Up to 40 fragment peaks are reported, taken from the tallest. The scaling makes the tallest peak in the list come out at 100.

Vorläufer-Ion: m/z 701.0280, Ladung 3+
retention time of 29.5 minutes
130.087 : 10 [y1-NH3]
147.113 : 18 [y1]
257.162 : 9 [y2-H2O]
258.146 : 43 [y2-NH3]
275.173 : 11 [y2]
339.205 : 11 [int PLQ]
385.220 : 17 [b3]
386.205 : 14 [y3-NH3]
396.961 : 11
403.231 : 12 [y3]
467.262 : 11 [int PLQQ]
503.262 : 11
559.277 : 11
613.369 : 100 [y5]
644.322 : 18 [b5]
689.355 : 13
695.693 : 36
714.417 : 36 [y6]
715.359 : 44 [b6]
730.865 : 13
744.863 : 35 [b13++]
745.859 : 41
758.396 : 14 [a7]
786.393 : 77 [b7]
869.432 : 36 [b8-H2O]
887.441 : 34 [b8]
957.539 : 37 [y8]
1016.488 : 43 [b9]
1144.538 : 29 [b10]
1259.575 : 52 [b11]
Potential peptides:
  IRDQMAATEQDKTPLQQK, high, 98%
Modified residues: none | Error: -0.6 ppm | Share of listed intensity explained: 84% | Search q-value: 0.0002 | Order not fixed by the main ion series: I1-D3, Q4-M5, P14-L15

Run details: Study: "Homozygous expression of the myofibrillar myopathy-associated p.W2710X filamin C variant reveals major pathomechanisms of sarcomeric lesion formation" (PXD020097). organism=Mus musculus. Recorded for this sample: material: soleus muscle fiber sarcoplasm, laser-microdissected; extract: tryptic digest. The protease used was trypsin. The instrument in this experiment was Q Exactive.